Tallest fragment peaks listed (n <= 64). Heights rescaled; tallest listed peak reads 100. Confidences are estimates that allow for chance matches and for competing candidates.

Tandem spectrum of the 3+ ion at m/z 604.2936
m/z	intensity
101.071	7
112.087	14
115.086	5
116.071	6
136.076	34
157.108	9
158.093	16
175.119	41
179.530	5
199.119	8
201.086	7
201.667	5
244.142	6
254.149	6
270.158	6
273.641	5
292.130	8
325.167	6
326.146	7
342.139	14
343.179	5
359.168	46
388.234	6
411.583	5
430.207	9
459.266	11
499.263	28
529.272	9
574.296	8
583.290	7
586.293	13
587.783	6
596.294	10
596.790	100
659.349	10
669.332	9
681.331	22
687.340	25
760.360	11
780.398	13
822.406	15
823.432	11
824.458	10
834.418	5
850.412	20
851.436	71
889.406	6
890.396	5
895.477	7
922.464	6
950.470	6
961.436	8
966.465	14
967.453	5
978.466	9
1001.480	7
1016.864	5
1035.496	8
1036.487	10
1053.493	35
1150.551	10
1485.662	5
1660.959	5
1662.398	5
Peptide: RAEAAID(-18.01)AAAEADDAAAAR (highly likely, 85%)
Calculated mass: 1809.8606 Da; Error: -0.9 ppm; Matched intensity: 29%; Bond coverage: 9 of 18; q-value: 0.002; Measured neutral mass: 1809.859 Da; Residues the ladder does not order: R1-A5, I6-A8, A12-D13
Peak annotations:
- 175.119: y1
- 388.234: y4
- 459.266: y5
- 574.296: y6
- 760.360: y8
- 889.406: y9
- 499.263: b5
- 780.398: b8
- 851.436: b9
- 922.464: b10
- 157.108: y1-H2O
- 158.093: y1-NH3
- 834.418: b9-NH3
- 112.087: immonium R-NH3

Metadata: The sample under study is from Haloferax volcanii. Protease: trypsin. These are HCD spectra acquired on LTQ Orbitrap Velos.